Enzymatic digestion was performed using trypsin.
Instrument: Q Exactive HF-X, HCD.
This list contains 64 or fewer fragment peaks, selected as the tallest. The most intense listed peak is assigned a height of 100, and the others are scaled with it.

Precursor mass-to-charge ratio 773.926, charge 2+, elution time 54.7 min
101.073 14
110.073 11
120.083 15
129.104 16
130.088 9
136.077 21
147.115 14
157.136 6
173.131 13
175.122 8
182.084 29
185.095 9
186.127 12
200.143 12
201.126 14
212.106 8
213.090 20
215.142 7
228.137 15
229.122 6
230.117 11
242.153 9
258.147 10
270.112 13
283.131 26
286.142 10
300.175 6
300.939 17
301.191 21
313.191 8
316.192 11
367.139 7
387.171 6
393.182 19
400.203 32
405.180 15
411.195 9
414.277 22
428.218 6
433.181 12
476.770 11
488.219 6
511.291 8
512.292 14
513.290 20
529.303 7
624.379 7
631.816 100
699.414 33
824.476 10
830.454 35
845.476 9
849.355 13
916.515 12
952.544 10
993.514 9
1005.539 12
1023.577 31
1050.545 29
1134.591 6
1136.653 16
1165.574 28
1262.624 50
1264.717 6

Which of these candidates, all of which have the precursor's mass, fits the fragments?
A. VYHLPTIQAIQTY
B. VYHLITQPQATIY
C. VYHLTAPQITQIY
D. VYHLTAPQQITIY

A, peptide VYHLPTIQAIQTY. Count the b and y ions that match: 12 for A, 5 for B, 5 for C and 3 for D.

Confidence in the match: 99%
Identified fragments:
mz,ion
400.20,b3+
1023.58,b9+
182.08,y1+
283.13,y2+
136.08,imm Y
513.29,b4+
393.18,y3-H2O+
1136.65,b10+
512.29,b9++
101.07,imm Q
110.07,imm H
476.77,b8++
952.54,b8+
824.48,b7+
411.20,y3+
511.29,internal PTIQA
313.19,internal IQA
624.38,internal PTIQAI
1264.72,b11+